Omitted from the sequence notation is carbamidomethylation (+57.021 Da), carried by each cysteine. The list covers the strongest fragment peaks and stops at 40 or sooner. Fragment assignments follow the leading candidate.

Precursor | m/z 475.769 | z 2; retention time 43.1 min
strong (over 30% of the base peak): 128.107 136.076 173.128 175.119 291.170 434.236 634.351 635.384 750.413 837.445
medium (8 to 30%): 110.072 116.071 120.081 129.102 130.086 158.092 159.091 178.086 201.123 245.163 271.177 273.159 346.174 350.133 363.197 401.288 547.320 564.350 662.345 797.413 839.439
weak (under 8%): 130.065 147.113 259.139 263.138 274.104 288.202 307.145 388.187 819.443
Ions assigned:
175.119 → y1 +R
288.202 → y2 +L
401.288 → y3 +I
564.350 → y4 +Y
635.384 → y5 +A
750.413 → y6 +D
837.445 → y7 +S
201.123 → b2 +LS
158.092 → y1-NH3
271.177 → y2-NH3
547.320 → y4-NH3
173.128 → a2
274.104 → internal SDA
350.133 → internal DAY
136.076 → Y immonium
Best match: LSDAYILR (almost certain)
Modified residues: none; Share of listed intensity explained: 44%; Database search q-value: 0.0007; Protein match: Large ribosomal subunit protein uL2c (rpl2, A0T0I1); Residues: 265-272; Protein's organism: Phaeodactylum tricornutum; Order taken from the database: none

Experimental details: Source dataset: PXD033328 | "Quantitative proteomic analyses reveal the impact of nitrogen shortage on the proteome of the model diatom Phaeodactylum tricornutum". This sample is of Phaeodactylum tricornutum origin. The sample: strain: Pt1 CCMP2561; material: cells; time: 7 days. The proteins underwent trypsin digestion. Peptides were fragmented with HCD and the spectra were recorded on Q Exactive HF.